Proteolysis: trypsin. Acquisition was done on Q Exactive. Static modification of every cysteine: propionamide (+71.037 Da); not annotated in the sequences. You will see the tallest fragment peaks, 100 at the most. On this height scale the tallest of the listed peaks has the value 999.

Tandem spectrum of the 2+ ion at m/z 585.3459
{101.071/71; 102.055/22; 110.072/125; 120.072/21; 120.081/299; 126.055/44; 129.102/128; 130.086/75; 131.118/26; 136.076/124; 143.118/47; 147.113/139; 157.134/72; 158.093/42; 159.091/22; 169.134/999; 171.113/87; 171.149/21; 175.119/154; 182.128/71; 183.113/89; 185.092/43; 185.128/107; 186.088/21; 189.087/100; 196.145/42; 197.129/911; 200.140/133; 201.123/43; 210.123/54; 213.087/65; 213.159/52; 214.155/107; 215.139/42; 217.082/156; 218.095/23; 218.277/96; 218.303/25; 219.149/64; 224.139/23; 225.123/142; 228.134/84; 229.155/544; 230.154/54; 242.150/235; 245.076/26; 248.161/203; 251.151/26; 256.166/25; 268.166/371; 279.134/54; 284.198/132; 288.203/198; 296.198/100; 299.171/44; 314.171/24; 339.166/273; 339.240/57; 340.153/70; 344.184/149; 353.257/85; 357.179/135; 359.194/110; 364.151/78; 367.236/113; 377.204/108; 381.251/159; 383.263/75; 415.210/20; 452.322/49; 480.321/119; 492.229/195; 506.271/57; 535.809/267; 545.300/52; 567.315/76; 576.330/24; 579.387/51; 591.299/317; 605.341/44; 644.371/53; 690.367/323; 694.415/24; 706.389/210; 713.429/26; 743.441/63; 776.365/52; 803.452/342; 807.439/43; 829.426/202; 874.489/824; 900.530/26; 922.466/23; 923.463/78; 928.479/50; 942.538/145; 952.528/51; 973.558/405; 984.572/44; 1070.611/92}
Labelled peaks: 102.055 imm(E), 129.102 y1-H2O, 130.086 y1-NH3, 143.118 internal-VA-CO, 147.113 y1, 157.134 internal-AL-CO, 169.134 a2, 171.113 internal-VA, 185.128 internal-AL, 197.129 b2, 213.159 internal-LV, 217.082 internal-DE-CO, 245.076 internal-DE, 248.161 y2, 268.166 internal-PVA, 284.198 internal-VAL, 296.198 b3, 314.171 internal-VVD, 339.240 a4, 359.194 y3-H2O, 367.236 b4, 377.204 y3, 381.251 internal-PVAL, 383.263 internal-VALV, 452.322 a5, 480.321 b5, 492.229 y4, 535.809 y10++, 579.387 b6, 591.299 y5, 690.367 y6, 803.452 y7, 874.489 y8, 973.558 y9, 1070.611 y10
Top hit: VPVALVVDETK [99%]
Formula: C53H92N12O17 | Stretches of unproven order: none